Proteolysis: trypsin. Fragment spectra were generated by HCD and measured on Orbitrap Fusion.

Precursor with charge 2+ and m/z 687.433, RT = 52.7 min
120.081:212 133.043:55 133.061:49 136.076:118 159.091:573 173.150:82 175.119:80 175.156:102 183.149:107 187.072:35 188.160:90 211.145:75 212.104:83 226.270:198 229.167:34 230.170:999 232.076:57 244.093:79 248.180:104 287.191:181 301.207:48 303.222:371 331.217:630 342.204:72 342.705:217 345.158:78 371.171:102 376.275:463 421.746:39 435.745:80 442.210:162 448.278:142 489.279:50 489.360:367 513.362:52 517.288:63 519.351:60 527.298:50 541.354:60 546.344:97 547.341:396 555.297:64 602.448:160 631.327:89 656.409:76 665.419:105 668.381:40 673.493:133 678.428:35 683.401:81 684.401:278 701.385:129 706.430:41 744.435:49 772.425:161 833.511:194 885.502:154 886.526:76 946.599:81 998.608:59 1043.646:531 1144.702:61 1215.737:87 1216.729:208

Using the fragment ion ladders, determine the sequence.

Neutral precursor mass: 1372.851 Da, from m/z 687.433 at charge 2+.

y fragments, read from the C-terminus, starting with one water and one proton (19.018):
y1 376.275: +357.257 = K(+229.16)
y2 489.360: +113.085 = L/I
y3 602.448: +113.088 = L/I
y5 833.511: +231.063 = a gap, perhaps A + C(+57.02)
y6 946.599: +113.088 = L/I
y7 1043.646: +97.047 = P
Last y ion to whole peptide (MH+): 330.21 = T with the terminal +229.16

Reading from the N-terminal end, the b series starts at a proton (1.007):
b1 331.217: +330.210 = T with the terminal +229.16
b3 541.354: +210.137 = a gap, perhaps L/I + P
b4 701.385: +160.031 = C(+57.02)
b5 772.425: +71.040 = A
b6 885.502: +113.077 = L/I
Difference between MH+ less water and the last b ion: 470.35 = a gap, perhaps K(+229.16) + L/I

The matching sequence is (tmt)-TPLC(cam)AILK(tmt), which has a calculated mass of 1372.852 Da. Note that the steps do not separate L from I.

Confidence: 0.99
What each peak is:
m/z 133.04: Imm-C(cam)
m/z 230.17: intact tag
m/z 303.22: a1
m/z 331.22: b1
m/z 345.16: int. LC(cam)A
m/z 371.17: int. PLC(cam)
m/z 376.28: y1
m/z 442.21: int. PLC(cam)A
m/z 489.36: y2
m/z 513.36: a3
m/z 541.35: b3
m/z 555.30: int. PLC(cam)AI
m/z 602.45: y3
m/z 668.38: int. PLC(cam)AIL
m/z 678.43: precursor-H2O 2+
m/z 701.39: b4
m/z 772.43: b5
m/z 833.51: y5
m/z 885.50: b6
m/z 946.60: y6
m/z 1043.65: y7